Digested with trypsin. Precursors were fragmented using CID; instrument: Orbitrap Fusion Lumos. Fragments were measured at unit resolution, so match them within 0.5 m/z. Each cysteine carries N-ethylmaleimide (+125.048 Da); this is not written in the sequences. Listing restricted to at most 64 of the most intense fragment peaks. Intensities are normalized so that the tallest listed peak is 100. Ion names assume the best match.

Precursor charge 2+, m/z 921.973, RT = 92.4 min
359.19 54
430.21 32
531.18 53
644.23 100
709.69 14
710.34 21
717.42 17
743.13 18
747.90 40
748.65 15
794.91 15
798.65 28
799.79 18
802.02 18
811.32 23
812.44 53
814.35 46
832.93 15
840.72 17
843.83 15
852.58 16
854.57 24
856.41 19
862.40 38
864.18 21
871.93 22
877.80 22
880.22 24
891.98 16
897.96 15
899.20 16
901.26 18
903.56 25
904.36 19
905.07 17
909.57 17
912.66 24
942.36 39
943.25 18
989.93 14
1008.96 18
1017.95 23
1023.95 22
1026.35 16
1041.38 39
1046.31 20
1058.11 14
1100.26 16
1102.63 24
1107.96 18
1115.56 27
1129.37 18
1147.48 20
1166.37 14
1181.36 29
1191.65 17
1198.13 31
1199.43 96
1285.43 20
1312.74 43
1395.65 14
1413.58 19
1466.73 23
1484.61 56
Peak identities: y6 at 644.23; b11 at 1199.43; b14 at 1484.61; y3 at 359.19; y5 at 531.18; y8 at 814.35; y10 at 1041.38; y9 at 942.36; y4 at 430.21; b11-H2O at 1181.36; y12 at 1285.43; b13 at 1413.58; b8 at 901.26; y9 13C at 943.25; b10 at 1100.26; b13-H2O at 1395.65
Best match: IDTDLDEVQAVITAPSR [99%]
Molecular formula: C78H131N21O30
Theoretical neutral mass: 1841.9371 Da
Matched intensity: 39%
Bond coverage: 9 of 16
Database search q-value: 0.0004
Observed mass: 1841.931 Da
Stretches of unproven order: I1-L5, D6-E7, P15-R17